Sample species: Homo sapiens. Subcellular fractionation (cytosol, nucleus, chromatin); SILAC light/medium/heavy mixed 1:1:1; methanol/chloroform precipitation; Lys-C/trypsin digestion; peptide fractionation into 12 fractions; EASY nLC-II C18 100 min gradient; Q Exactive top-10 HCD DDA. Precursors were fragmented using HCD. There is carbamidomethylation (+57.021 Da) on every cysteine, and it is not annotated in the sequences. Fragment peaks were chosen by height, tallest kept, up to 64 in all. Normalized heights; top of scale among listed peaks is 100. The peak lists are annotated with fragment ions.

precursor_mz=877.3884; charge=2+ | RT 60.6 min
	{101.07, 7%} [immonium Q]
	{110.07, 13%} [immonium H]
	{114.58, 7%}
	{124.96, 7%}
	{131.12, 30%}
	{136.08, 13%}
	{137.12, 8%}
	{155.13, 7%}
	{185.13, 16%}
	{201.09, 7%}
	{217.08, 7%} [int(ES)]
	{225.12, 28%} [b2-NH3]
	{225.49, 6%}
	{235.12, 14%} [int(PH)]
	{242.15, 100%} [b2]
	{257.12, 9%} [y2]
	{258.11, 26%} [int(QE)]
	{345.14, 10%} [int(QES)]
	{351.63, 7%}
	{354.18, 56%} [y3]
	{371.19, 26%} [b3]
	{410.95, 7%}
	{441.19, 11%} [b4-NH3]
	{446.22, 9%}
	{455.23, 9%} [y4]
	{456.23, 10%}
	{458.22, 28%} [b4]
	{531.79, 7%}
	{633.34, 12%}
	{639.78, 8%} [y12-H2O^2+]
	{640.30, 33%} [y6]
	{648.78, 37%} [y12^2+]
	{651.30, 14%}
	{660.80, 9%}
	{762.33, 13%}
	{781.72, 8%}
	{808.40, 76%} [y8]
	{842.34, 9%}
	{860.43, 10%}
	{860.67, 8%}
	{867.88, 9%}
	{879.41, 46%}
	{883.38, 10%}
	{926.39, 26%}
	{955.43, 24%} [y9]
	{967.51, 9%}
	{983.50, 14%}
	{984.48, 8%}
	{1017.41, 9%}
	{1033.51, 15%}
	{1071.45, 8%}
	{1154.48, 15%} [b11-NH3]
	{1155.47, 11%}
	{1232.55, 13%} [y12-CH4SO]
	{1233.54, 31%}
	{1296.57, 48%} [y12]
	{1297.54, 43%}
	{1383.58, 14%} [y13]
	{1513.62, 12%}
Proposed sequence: LQESPEDM[+15.9949]PAGQTPHT (99%)
Monoisotopic mass: 1752.7625 Da | Error: -0.1 ppm | Share of listed intensity explained: 56% | Residues the ladder does not order: L1-Q2, P5-D7, P9-A10, G11-Q12, H15-T16